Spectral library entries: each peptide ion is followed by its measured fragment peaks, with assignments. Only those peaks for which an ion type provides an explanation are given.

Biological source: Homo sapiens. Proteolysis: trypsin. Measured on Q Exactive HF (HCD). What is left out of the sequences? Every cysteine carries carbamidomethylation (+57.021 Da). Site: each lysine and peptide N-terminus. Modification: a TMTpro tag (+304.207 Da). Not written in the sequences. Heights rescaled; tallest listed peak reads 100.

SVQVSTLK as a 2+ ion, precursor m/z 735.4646
228.135	5 internal VQ
305.215	37 tag ion
315.166	5 internal QVS
364.251	9 a1
392.247	76 b1
451.320	93 y1
463.321	19 a2
473.306	10 b2-H2O
491.315	50 b2
564.406	35 y2
591.380	12 a3
619.374	100 b3
665.453	35 y3
690.449	15 a4
718.443	73 b4
726.458	11 precursor-H2O++
752.485	80 y4
787.464	8 b5-H2O
805.474	31 b5
851.555	38 y5
878.530	4 a6
888.514	24 b6-H2O
906.524	34 b6
962.590	11 y6-NH3
979.614	24 y6
991.612	7 a7
1001.597	19 b7-H2O
1019.610	22 b7
1078.685	15 y7
Reliability: firm, 99%

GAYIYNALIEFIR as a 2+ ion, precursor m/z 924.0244
120.081	17 immonium F
136.076	19 immonium Y
158.093	12 y1-NH3
175.119	92 y1
271.176	17 y2-NH3
288.203	16 y2
305.214	38 tag ion
362.236	37 b1
405.280	26 a2
433.273	56 b2
435.272	74 y3
564.315	19 y4
568.342	23 a3
596.338	77 b3
681.426	17 a4
709.422	100 b4
861.519	23 y7
872.489	26 b5
915.517	14 precursor-NH3++
958.538	15 y8-NH3
975.563	20 y8
986.530	19 b6
1057.564	42 b7
1138.627	75 y9
1170.647	41 b8
1251.720	34 y10
1283.734	15 b9
1412.781	15 b10
1414.778	44 y11
1485.805	19 y12
Reliability: firm, 99%

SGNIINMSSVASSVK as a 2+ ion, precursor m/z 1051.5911
305.215	29 tag ion
392.247	22 b1
449.269	8 b2
451.321	100 y1
535.318	5 a3
550.389	26 y2
563.312	50 b3
637.422	33 y3
648.401	32 a4
676.397	67 b4
724.454	42 y4
789.485	49 b5
795.491	46 y5
894.560	14 y6
903.523	40 b6
981.595	17 y7
1006.572	5 a7
1034.566	24 b7
1042.590	13 precursor-H2O++
1043.082	24 precursor-NH3++
1068.624	24 y8
1121.597	14 b8
1190.618	11 b9-H2O
1199.665	12 y9
1208.630	13 b9
1289.687	10 b10-H2O
1307.698	12 b10
1313.712	33 y10
1378.733	17 b11
1426.796	15 y11
1465.766	8 b12
1534.786	5 b13-H2O
1633.854	7 b14-H2O
1651.862	6 b14
Reliability: firm, 99%

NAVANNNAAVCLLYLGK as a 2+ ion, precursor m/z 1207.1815
274.122	3 internal CL
305.215	16 tag ion
387.206	5 internal CLL
391.263	4 a1
419.258	40 b1
451.321	35 y1
462.300	13 a2
490.295	57 b2
508.342	100 y2
561.369	18 a3
589.364	77 b3
621.427	56 y3
660.401	37 b4
774.444	22 b5
784.490	59 y4
888.489	18 b6
897.575	25 y5
985.506	4 b7-NH3
1002.532	21 b7
1010.659	12 y6
1045.573	3 a8
1056.542	7 b8-NH3
1073.568	30 b8
1127.577	9 b9-NH3
1144.605	34 b9
1170.689	30 y7
1198.669	16 precursor-NH3++
1215.678	3 a10
1226.648	8 b10-NH3
1243.675	26 b10
1269.758	14 y8
1340.798	10 y9
1386.677	3 b11-NH3
1403.706	10 b11
1411.835	6 y10
1499.764	3 b12-NH3
1516.788	9 b12
1525.877	3 y11
1612.857	3 b13-NH3
1629.875	10 b13
1753.968	3 y13
1792.938	6 b14
1824.996	5 y14
1906.017	4 b15
Reliability: firm, 99%